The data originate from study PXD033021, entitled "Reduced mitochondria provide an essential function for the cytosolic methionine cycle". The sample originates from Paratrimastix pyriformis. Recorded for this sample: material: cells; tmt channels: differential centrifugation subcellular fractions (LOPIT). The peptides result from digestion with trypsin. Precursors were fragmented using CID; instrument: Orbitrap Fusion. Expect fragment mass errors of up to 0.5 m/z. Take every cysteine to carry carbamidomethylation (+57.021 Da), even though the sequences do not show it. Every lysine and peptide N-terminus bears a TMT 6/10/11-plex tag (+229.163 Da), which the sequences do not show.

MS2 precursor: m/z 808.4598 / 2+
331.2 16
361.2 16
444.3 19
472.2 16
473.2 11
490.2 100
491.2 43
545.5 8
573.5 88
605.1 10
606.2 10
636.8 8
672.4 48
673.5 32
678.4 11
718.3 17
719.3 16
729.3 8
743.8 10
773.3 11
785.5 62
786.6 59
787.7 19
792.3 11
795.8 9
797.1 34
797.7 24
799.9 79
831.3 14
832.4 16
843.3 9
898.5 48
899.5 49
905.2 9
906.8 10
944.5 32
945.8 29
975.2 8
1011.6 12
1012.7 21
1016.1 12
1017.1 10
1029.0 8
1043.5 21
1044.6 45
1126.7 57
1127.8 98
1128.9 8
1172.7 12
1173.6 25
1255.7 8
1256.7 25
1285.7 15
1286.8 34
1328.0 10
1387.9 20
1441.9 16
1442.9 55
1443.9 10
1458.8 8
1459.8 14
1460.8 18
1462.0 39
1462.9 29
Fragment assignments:
361.2,y3 +ADR
490.2,y4 +E
605.1,y5 +D
718.3,y6 +L
831.3,y7 +I
944.5,y8 +L
1043.5,y9 +V
1172.7,y10 +E
1285.7,y11 +L
331.2,b1 +T
444.3,b2 +L
573.5,b3 +E
672.4,b4 +V
785.5,b5 +L
898.5,b6 +I
1011.6,b7 +L
1126.7,b8 +D
1255.7,b9 +E
1441.9,b11 +AD
472.2,y4-H2O
545.5,a3
799.9,precursor-H2O++
491.2,y4 isotope
Peptide: TLEVLILDEADR
Conf.: 0.99
Monoisotopic mass: 1614.9031 Da | Precursor error: +1.2 ppm | Share of listed intensity explained: 46% | Bond coverage: 10 of 11 | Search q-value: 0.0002 | Protein match: ATP-dependent RNA helicase (PAPYR_9667, A0ABQ8UEX4) | Species: Paratrimastix pyriformis | Observed mass: 1614.905 Da | Order taken from the database: A10-D11